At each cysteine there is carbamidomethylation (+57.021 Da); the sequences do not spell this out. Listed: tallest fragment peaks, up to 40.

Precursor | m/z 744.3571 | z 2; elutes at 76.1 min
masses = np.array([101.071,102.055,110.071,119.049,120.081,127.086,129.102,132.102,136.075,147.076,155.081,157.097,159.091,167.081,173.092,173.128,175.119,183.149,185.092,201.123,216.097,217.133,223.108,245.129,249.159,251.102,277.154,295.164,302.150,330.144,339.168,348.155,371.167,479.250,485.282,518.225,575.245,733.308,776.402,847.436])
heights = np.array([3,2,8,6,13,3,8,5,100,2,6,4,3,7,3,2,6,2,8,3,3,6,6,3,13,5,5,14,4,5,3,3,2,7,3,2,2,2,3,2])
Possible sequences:
- YLGPFSENTPSYL - 55%
Marked peaks: 102.06 = immonium E; 120.08 = immonium F; 127.09 = internal-GP-CO; 132.10 = y1; 136.08 = immonium Y; 155.08 = internal-GP; 157.10 = internal-PS-CO; 167.08 = internal-PS-H2O; 185.09 = internal-PS; 216.10 = internal-NT; 217.13 = internal-PF-CO; 223.11 = internal-SY-CO; 245.13 = internal-PF; 249.16 = a2; 251.10 = internal-SY; 277.15 = b2; 295.16 = y2; 302.15 = internal-GPF; 330.14 = internal-PSY-H2O; 348.16 = internal-PSY; 479.25 = y4; 575.25 = internal-PFSEN

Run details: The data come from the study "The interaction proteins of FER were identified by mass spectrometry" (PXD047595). In terms of species, the sample is from Arabidopsis thaliana. Sample details: genotype: FER-GFP transgenic; treatment: FER-GFP pull-down. The sample was digested using trypsin. The peptide ions were fragmented by HCD; the mass spectrometer was Q Exactive Plus.